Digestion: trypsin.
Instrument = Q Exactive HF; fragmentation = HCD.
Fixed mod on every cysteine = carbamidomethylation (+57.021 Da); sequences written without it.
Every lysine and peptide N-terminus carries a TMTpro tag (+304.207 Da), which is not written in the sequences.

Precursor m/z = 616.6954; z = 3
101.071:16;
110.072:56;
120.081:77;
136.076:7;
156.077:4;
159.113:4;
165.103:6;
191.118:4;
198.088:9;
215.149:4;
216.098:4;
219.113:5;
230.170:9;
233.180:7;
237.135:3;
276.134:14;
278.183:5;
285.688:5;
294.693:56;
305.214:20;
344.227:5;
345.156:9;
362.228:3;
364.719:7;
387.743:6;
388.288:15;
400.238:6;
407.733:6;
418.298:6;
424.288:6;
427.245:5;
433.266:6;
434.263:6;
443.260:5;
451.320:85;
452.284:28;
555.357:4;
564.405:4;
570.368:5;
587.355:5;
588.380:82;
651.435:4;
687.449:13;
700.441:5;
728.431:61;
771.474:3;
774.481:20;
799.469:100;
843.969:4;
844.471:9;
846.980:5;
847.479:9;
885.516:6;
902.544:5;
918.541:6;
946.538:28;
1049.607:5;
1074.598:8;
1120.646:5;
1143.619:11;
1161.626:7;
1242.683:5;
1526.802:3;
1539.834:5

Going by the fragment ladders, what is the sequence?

The precursor sits at m/z 616.6954 with charge 3+, so the neutral mass is 1847.064 Da.

Take water plus a proton (19.018) as the start and read the y series from the C-terminus:
y1 451.320: +432.302 = K(+304.21)
y2 588.380: +137.060 = H
y3 687.449: +99.069 = V
y4 774.481: +87.032 = S
y5 902.544: +128.063 = Q
y6 1049.607: +147.063 = F
y7 1120.646: +71.039 = A
Delta mass, final y ion to intact peptide (MH+): 727.43 = a stretch of undetermined residues

b series, read from the N-terminus, starting from a proton (1.007):
b1 452.284: +451.277 = F with the terminal +304.21
b3 728.431: +276.147 = possibly L/I + Y (order not shown)
b4 799.469: +71.038 = A
b5 946.538: +147.069 = F
b6 1074.598: +128.060 = Q
b7 1161.626: +87.028 = S
Gap from the last b ion to MH+ - H2O: 668.44 = a stretch of undetermined residues

Reading, N- to C-terminus: F[gap 276.147]AFQSVHK (unresolved stretches are given as masses).

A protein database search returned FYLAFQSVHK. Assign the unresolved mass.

YL weighs 276.147, for the gap of 276.147.
Calculated mass 1847.059 Da; observed 1847.064 Da.

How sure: 99%
Peak identities:
101.071  immonium Q
110.072  immonium H
120.081  immonium F
136.076  immonium Y
191.118  int(AF-CO)
198.088  int(QS-H2O)
216.098  int(QS)
219.113  int(AF)
237.135  int(VH)
276.134  int(FQ)
294.693  y2++
305.214  whole tag
344.227  y3++
387.743  y4++
424.288  a1+
443.260  y5-NH3++
451.320  y1+
452.284  b1+
570.368  y2-H2O+
587.355  a2+
588.380  y2+
687.449  y3+
700.441  a3+
728.431  b3+
771.474  a4+
774.481  y4+
799.469  b4+
885.516  y5-NH3+
902.544  y5+
918.541  a5+
946.538  b5+
1049.607  y6+
1074.598  b6+
1120.646  y7+
1143.619  b7-H2O+
1161.626  b7+
1242.683  b8-H2O+